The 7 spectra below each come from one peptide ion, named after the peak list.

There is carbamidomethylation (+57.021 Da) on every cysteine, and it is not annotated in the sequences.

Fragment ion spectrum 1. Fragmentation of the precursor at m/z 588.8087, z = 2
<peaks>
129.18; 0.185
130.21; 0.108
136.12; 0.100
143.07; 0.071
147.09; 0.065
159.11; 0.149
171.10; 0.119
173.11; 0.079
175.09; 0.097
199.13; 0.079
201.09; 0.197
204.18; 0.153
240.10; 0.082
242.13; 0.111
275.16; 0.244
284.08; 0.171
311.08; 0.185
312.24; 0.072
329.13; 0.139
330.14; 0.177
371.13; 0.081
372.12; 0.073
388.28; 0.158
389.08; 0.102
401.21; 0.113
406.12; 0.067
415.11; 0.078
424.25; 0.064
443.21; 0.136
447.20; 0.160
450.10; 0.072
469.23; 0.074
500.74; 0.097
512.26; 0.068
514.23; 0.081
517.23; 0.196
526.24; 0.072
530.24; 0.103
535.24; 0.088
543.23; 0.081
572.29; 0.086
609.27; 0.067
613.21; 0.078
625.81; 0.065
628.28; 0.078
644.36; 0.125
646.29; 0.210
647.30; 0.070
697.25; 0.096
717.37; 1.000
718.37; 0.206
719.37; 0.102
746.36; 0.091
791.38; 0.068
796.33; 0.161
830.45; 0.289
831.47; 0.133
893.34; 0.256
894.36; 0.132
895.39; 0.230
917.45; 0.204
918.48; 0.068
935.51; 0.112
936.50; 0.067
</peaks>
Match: ASTSIAEEIAGK
Confidence in the match: confident
Molecular formula: C49H85N13O20
Calculated monoisotopic mass: 1175.6034 Da
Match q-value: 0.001
Taxon: Trichodesmium erythraeum
Fragment assignments: 147.09 y1, 159.11 b2, 204.18 y2, 242.13 b3-H2O, 275.16 y3, 329.13 b4-H2O, 388.28 y4, 517.23 y5, 628.28 y6-H2O, 646.29 y6, 647.30 y6 13C, 717.37 y7, 718.37 y7 13C, 830.45 y8, 831.47 y8 13C, 917.45 y9, 918.48 y9 13C

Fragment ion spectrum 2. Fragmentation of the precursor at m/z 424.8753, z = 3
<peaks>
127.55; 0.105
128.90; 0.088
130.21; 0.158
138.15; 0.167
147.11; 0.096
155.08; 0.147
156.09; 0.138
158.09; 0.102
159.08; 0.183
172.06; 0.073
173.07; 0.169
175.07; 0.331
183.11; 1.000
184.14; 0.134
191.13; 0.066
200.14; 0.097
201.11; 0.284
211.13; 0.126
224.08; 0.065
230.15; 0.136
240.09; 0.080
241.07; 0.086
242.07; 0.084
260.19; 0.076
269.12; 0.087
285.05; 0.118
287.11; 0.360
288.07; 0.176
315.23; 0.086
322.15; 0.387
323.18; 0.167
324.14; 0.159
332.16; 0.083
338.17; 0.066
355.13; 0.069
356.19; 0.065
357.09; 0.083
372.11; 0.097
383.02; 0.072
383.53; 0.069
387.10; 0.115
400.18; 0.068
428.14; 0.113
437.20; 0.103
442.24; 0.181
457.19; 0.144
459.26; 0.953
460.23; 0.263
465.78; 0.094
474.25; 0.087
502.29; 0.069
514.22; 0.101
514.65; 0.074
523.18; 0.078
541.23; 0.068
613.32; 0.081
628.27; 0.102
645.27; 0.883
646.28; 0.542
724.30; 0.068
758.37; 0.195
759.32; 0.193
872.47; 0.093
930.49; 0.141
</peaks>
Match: EVNGN[+0.9840]LWHFR
Confidence in the match: fairly confident
Alternative assignments: EVN[+0.9840]GNLWHFR, doubtful
Too few site-determining ions to place the modification firmly.
Molecular formula: C58H81N17O16
Calculated monoisotopic mass: 1271.6047 Da
Taxon: Trichodesmium erythraeum
Fragment assignments, taking the likeliest candidate: 158.09 y1-NH3, 159.08 imm(W), 172.06 b3^2, 175.07 y1, 201.11 a2, 211.13 b2-H2O, 230.15 y3^2, 322.15 y2, 372.11 a4, 383.02 b4-NH3, 400.18 b4, 437.20 y6^2, 459.26 y3, 460.23 y3 13C, 465.78 y7^2, 523.18 y8^2, 628.27 b6, 645.27 y4, 758.37 y5, 930.49 y7

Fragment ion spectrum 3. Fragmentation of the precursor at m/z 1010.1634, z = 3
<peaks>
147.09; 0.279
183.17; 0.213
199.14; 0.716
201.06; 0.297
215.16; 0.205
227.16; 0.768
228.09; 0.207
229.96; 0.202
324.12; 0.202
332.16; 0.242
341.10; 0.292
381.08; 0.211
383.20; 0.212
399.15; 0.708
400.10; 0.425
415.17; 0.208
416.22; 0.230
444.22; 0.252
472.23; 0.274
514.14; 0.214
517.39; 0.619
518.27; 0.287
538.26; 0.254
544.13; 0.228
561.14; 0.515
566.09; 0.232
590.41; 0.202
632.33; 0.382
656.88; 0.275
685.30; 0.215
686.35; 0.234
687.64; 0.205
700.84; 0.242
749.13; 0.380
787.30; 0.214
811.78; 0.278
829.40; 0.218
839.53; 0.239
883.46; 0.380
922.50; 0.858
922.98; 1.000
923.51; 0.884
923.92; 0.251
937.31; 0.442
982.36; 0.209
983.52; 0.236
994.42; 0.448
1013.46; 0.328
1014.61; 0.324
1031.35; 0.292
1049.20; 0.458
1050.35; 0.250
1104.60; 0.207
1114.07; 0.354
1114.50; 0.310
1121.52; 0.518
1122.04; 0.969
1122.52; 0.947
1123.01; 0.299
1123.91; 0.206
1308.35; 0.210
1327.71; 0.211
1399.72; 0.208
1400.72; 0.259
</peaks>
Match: LLENDSDPEGDPFSISAIDRPQN[+0.9840]GSLLK
Confidence in the match: fairly confident
Molecular formula: C130H206N34O49
Calculated monoisotopic mass: 3027.4673 Da
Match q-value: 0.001
Taxon: Trichodesmium erythraeum
Fragment assignments: 147.09 y1, 199.14 a2, 227.16 b2, 517.39 y5, 518.27 y5 13C, 632.33 y6, 656.88 y12^2, 787.30 b7, 839.53 y8-H2O, 922.98 y17^2, 1013.46 b9, 1122.04 y21^2, 1399.72 y13

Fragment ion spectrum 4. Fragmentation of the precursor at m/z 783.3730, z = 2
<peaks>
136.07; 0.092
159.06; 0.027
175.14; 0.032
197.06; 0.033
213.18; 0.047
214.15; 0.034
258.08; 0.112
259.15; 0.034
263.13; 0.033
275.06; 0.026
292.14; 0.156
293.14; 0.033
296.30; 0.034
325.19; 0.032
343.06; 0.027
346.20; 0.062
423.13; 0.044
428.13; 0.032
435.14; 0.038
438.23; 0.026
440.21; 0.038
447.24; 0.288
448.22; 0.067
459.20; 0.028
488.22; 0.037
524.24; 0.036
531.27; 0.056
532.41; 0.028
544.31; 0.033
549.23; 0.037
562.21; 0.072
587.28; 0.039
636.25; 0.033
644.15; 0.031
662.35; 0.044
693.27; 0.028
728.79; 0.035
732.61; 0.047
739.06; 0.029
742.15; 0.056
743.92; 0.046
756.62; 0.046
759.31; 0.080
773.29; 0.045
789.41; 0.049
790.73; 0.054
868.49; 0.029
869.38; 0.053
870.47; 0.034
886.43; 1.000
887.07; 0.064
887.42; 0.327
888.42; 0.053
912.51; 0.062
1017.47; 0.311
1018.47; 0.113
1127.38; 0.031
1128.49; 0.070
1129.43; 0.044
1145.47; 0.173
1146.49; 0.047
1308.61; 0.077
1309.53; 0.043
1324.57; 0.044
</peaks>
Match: TGVYQMPNLDTGNR
Confidence in the match: confident
Molecular formula: C65H104N20O23S
Calculated monoisotopic mass: 1564.7304 Da
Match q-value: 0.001
Taxon: Trichodesmium erythraeum
Fragment assignments: 136.07 imm(Y), 159.06 b2, 175.14 y1, 258.08 b3, 346.20 y3, 447.24 y4, 448.22 y4 13C, 531.27 b5-H2O, 544.31 y5-H2O, 549.23 b5, 562.21 y5, 662.35 b6-H2O, 759.31 b7-H2O, 789.41 y7, 868.49 y8-H2O, 869.38 y8-NH3, 870.47 y8-NH3 13C, 886.43 y8, 1017.47 y9, 1018.47 y9 13C, 1128.49 y10-NH3, 1129.43 y10-NH3 13C, 1145.47 y10, 1146.49 y10 13C, 1308.61 y11, 1309.53 y11 13C

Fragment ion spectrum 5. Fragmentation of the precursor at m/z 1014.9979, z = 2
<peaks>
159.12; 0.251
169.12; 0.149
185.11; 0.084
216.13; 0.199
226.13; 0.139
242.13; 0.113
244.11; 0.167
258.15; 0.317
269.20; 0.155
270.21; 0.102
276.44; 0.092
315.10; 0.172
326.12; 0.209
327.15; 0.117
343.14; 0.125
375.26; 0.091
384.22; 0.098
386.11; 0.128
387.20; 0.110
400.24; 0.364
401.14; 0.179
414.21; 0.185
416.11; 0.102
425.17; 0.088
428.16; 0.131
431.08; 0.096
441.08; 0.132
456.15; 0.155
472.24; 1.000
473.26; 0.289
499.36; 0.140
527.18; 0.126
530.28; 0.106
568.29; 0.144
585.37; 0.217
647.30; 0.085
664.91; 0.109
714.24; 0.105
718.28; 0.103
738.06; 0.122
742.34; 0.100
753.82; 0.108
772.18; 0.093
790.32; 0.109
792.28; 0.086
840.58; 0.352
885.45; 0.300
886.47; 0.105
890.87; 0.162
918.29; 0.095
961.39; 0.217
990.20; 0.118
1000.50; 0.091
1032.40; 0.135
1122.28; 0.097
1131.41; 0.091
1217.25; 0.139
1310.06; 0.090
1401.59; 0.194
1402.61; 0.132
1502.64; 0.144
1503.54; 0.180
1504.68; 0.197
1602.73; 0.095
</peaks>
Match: IAGWVTGSQEN[+0.9840]GQDLPVEK
Confidence in the match: fairly confident
Molecular formula: C88H137N23O32
Calculated monoisotopic mass: 2027.9800 Da
Taxon: Trichodesmium erythraeum
Fragment assignments: 159.12 imm(W), 185.11 b2, 242.13 b3, 258.15 y2-H2O, 375.26 y3, 400.24 a4, 428.16 b4, 472.24 y4, 473.26 y4 13C, 499.36 a5, 527.18 b5, 568.29 y5-NH3, 585.37 y5, 885.45 y8, 886.47 y8 13C, 1000.50 y9, 1401.59 y13, 1402.61 y13 13C, 1502.64 y14

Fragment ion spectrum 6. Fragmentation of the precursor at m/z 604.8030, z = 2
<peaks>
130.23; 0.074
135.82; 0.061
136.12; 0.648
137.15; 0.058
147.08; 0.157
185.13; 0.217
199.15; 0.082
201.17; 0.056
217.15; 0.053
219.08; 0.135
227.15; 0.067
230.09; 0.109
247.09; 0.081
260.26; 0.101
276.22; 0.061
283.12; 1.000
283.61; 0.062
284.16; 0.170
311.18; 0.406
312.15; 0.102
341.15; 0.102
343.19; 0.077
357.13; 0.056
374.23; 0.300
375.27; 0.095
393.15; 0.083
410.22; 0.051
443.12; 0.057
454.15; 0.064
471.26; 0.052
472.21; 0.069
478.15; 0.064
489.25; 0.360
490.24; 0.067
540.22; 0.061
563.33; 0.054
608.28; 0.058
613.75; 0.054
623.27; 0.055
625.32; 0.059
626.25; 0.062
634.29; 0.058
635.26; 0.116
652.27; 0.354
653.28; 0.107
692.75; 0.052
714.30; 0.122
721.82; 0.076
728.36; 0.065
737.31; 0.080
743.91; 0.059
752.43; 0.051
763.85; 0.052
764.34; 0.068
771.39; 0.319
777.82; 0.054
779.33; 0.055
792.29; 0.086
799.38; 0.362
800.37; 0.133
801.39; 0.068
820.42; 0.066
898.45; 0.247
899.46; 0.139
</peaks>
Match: YFVFYN[+0.9840]NLK
Confidence in the match: fairly confident
Alternative assignments: YFVFYNN[+0.9840]LK, doubtful
Too few site-determining ions to place the modification firmly.
Molecular formula: C61H81N11O15
Calculated monoisotopic mass: 1207.5914 Da
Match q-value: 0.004
Fragment assignments, taking the likeliest candidate: 147.08 y1, 260.26 y2, 283.12 a2, 311.18 b2, 357.13 y3-NH3, 374.23 y3, 375.27 y3 13C, 393.15 b3-NH3, 410.22 b3, 471.26 y4-H2O, 472.21 y4-NH3, 489.25 y4, 490.24 y4 13C, 634.29 y5-H2O, 635.26 y5-NH3, 652.27 y5, 653.28 y5 13C, 799.38 y6, 800.37 y6 13C, 898.45 y7, 899.46 y7 13C

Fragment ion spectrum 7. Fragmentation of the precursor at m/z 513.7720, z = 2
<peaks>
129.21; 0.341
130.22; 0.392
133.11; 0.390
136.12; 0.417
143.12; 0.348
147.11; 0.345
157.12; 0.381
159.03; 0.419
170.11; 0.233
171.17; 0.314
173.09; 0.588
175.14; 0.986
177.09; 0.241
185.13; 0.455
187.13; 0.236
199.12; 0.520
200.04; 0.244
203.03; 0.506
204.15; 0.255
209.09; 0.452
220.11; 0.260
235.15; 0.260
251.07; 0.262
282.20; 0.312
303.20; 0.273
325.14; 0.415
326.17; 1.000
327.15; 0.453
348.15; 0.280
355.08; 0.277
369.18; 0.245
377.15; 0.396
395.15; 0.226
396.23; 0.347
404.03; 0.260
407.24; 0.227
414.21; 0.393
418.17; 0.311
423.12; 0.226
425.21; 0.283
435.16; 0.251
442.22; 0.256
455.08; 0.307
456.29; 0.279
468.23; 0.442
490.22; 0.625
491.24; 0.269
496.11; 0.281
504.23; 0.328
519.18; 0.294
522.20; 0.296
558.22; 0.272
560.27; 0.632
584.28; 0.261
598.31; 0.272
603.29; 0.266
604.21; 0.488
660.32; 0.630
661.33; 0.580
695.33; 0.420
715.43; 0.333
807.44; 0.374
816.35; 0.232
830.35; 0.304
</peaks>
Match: HAPAILGFSN
Confidence in the match: confident
Molecular formula: C47H71N13O13
Calculated monoisotopic mass: 1025.5294 Da
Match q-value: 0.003
Fragment assignments: 133.11 y1, 209.09 b2, 220.11 y2, 377.15 b4, 490.22 b5, 491.24 b5 13C, 603.29 b6, 660.32 b7, 807.44 b8

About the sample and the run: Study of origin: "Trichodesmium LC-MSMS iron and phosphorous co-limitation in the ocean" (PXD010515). Material from Trichodesmium erythraeum IMS101 was analysed. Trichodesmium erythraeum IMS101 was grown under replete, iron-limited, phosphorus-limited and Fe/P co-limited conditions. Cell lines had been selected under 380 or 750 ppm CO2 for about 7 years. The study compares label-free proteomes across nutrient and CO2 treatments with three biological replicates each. The sample: strain: IMS101. The proteins had been digested by trypsin. The instrument was Orbitrap Fusion. Fragments were measured at unit resolution, so match them within 0.5 m/z.